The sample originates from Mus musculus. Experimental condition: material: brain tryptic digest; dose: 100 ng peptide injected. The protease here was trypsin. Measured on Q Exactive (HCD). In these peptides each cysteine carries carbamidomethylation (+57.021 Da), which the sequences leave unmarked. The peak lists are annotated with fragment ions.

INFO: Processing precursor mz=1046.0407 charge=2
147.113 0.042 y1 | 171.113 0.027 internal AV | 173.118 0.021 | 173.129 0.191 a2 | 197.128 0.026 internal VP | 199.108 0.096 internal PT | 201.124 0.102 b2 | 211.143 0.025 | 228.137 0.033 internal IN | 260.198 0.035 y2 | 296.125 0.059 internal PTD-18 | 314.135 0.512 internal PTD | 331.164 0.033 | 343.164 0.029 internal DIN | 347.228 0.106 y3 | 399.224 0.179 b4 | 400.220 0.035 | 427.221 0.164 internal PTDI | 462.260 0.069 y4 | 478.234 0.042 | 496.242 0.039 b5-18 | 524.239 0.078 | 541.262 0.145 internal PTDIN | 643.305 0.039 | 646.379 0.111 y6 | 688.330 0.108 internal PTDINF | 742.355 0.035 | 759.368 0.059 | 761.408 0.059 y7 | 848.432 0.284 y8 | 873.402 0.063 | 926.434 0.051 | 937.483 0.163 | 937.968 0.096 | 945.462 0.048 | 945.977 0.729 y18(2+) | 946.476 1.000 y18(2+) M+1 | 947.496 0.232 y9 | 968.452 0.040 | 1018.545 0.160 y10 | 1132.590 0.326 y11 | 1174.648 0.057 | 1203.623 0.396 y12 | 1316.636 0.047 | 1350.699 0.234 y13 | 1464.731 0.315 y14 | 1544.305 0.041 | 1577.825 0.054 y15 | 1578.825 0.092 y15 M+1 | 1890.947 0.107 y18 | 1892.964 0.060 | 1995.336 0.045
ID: TVPTDINFANAVSDALDSLK - confident
Calculated mass: 2090.0532 Da | Mass error: +6.5 ppm | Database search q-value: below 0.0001 | From protein: Glycerophosphocholine cholinephosphodiesterase ENPP6 (Enpp6, Q8BGN3) | Organism: Mus musculus